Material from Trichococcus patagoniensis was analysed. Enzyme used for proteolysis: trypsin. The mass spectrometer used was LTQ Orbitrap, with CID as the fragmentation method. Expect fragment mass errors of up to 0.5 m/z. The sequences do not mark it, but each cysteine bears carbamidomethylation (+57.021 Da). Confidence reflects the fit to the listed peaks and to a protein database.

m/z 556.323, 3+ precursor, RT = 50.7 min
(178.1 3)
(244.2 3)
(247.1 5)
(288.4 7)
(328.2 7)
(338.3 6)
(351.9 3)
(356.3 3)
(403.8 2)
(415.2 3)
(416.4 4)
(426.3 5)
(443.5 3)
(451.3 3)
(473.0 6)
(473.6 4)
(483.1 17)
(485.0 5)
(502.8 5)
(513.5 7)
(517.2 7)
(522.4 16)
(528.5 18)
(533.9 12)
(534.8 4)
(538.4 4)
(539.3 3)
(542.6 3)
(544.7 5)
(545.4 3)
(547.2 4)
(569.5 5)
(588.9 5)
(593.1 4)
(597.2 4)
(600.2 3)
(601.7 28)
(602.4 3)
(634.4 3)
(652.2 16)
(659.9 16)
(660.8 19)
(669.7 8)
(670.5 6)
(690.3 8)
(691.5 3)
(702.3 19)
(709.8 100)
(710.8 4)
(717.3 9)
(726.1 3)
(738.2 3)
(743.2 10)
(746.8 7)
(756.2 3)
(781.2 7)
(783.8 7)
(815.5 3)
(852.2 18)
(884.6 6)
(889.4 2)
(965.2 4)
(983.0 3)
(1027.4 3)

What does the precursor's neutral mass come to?
The value is 1665.947 Da, the product of (m/z − 1.00728) and 3.

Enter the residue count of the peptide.
Length: 15 residues.

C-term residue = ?
It is arginine (R).

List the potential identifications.
* SQLPLIEAITQGQLR	99%

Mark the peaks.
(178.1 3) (none)
(244.2 3) (none)
(247.1 5) (none)
(288.4 7) (none)
(328.2 7) (none)
(338.3 6) (none)
(351.9 3) (none)
(356.3 3) (none)
(403.8 2) (none)
(415.2 3) (none)
(416.4 4) (none)
(426.3 5) (none)
(443.5 3) (y8^2+)
(451.3 3) (none)
(473.0 6) (y4)
(473.6 4) (none)
(483.1 17) (b9^2+)
(485.0 5) (none)
(502.8 5) (none)
(513.5 7) (none)
(517.2 7) (none)
(522.4 16) (none)
(528.5 18) (none)
(533.9 12) (b10^2+)
(534.8 4) (none)
(538.4 4) (none)
(539.3 3) (none)
(542.6 3) (none)
(544.7 5) (none)
(545.4 3) (none)
(547.2 4) (none)
(569.5 5) (none)
(588.9 5) (none)
(593.1 4) (none)
(597.2 4) (none)
(600.2 3) (none)
(601.7 28) (none)
(602.4 3) (none)
(634.4 3) (none)
(652.2 16) (b6)
(659.9 16) (none)
(660.8 19) (y12-H2O^2+)
(669.7 8) (y12^2+)
(670.5 6) (none)
(690.3 8) (none)
(691.5 3) (none)
(702.3 19) (y6)
(709.8 100) (none)
(710.8 4) (none)
(717.3 9) (y13-H2O^2+)
(726.1 3) (none)
(738.2 3) (none)
(743.2 10) (none)
(746.8 7) (none)
(756.2 3) (none)
(781.2 7) (b7)
(783.8 7) (none)
(815.5 3) (none)
(852.2 18) (b8)
(884.6 6) (none)
(889.4 2) (none)
(965.2 4) (none)
(983.0 3) (none)
(1027.4 3) (none)

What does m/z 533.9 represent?
The peak at m/z 533.9 comes from b10^2+, that is, the first 10 residues (SQLPLIEAIT), charge 2+.

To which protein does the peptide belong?
Large ribosomal subunit protein bL19 (rplS, A0A2T5IAE0), residues 2 to 16.

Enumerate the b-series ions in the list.
b6, b7, b8, b9 and b10.

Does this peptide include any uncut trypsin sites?
Count: 0.